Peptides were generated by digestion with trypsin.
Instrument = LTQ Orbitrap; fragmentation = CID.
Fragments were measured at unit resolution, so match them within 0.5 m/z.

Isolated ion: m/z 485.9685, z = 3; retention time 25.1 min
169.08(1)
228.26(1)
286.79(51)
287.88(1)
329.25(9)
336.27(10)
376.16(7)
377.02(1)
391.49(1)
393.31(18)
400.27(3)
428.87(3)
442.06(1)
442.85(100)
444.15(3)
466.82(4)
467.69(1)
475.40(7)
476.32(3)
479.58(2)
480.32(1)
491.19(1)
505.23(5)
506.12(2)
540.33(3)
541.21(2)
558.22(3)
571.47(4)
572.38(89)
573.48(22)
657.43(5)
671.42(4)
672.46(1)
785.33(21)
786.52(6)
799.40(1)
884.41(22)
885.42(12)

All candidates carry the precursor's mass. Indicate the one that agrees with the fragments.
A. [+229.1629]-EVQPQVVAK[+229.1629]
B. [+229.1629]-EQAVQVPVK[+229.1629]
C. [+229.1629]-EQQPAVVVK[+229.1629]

B fits best.

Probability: 99%
Identified fragments: 376.16 (y1 +K[+229.1629]); 475.40 (y2 +V); 572.38 (y3 +P); 286.79 (y3²⁺); 671.42 (y4 +V); 336.27 (y4²⁺); 400.27 (y5²⁺ +Q); 558.22 (b3 +[+229.1629]-EQA); 657.43 (b4 +V); 329.25 (b4²⁺); 785.33 (b5 +Q); 393.31 (b5²⁺); 884.41 (b6 +V); 442.85 (b6²⁺); 377.02 (y1 iso1); 476.32 (y2 iso1); 573.48 (y3 iso1); 672.46 (y4 iso1); 786.52 (b5 iso1); 885.42 (b6 iso1)